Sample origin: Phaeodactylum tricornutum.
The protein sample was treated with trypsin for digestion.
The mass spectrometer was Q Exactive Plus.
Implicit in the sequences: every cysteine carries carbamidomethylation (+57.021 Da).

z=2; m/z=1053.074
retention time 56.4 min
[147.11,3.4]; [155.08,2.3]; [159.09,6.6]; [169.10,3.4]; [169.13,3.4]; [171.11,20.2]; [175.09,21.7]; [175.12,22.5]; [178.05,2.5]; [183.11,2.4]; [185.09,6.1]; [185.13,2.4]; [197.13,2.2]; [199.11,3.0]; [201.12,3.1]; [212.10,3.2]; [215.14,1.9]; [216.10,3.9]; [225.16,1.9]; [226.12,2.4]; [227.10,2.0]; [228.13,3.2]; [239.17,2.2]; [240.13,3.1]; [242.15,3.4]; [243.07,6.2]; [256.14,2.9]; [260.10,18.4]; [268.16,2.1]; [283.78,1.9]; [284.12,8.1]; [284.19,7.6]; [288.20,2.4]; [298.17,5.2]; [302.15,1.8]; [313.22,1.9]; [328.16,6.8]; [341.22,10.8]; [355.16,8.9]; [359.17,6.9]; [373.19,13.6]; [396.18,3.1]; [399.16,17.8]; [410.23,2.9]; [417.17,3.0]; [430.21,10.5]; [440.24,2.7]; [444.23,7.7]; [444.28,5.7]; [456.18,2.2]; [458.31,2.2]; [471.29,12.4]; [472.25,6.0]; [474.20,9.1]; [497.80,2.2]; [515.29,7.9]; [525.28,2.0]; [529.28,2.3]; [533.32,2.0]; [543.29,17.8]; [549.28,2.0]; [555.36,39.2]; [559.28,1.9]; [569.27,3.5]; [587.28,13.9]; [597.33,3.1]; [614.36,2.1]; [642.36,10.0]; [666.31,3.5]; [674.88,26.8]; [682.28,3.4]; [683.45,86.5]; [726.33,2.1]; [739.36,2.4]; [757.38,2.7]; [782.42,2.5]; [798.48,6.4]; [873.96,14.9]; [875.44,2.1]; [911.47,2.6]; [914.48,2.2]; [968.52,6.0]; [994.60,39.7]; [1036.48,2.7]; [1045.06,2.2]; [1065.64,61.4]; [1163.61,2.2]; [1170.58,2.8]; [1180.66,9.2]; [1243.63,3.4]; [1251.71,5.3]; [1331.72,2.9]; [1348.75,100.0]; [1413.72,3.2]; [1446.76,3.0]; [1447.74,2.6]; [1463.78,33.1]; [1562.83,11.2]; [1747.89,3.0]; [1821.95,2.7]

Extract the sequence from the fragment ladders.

In neutral form, the 2+ precursor at m/z 1053.074 has a mass of 2104.133 Da.

The y-ion series, read from the C-terminus, with a start of 19.018 (water plus a proton):
y1 175.12: +156.10 = R
y2 288.20: +113.08 = L/I
y4 458.31: +170.11 = maybe A + V, or G + L/I; order not shown
y5 555.36: +97.05 = P
y6 683.45: +128.09 = K
y7 798.48: +115.03 = D
y9 994.60: +196.12 = maybe P + V; order not shown
y10 1065.64: +71.04 = A
y11 1180.66: +115.02 = D
y12 1251.71: +71.05 = A
y13 1348.75: +97.04 = P
y14 1463.78: +115.03 = D
y15 1562.83: +99.05 = V
What remains between the final y ion and the whole peptide (MH+)? 542.31 = a gap, not read here

Beginning at a proton (1.007), read the b ions from the N-terminus:
b2 171.11: +170.10 = maybe A + V, or G + L/I; order not shown
b3 284.19: +113.08 = L/I
b4 341.22: +57.03 = G
b? 543.29: +202.07 = maybe A + M, or D + S; order not shown
b? 642.36: +99.07 = V
b? 757.38: +115.02 = D

These singly charged ions give only part of the sequence: {170.10}LG{202.07}VDPADA{196.12}DKP{170.11}LR. L stands for leucine or isoleucine, which have the same mass.

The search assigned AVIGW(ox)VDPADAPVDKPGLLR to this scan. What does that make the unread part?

AV weighs 170.106, for the gap of 170.10.
W(ox) weighs 202.074, for the gap of 202.07.
PV weighs 196.121, for the gap of 196.12.
GL weighs 170.106, for the gap of 170.11.
Total: 2104.132 Da calculated, 2104.133 Da from the precursor.

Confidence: strong
Explained peaks:
mz,ion
1348.75,y_13
683.45,y_6
1065.64,y_10
994.60,y_9
555.36,y_5
1463.78,y_14
674.88,y_13^2
175.12,y_1
171.11,b_2
260.10,internal-GW(ox)
543.29,b_5
873.96,y_16-H2O^2
373.19,internal-IGW(ox)
1562.83,y_15
341.22,b_4
642.36,b_6
1180.66,y_11
474.20,internal-GW(ox)VD
355.16,internal-PADA
284.12,internal-DPA
515.29,a_5
284.19,b_3
359.17,internal-GW(ox)V
159.09,imm. W
798.48,y_7
472.25,internal-VIGW(ox)
1251.71,y_12
169.13,internal-PV-CO
169.10,internal-PA
1446.76,y_14-NH3
1747.89,y_16-NH3
1331.72,y_13-NH3
440.24,internal-PVDK
1821.95,y_17
757.38,b_7
911.47,y_17^2
288.20,y_2
155.08,internal-PG
197.13,internal-PV
458.31,y_4
268.16,internal-APV
614.36,a_6
533.32,y_10^2
525.28,b_5-H2O
313.22,a_4
302.15,internal-W(ox)V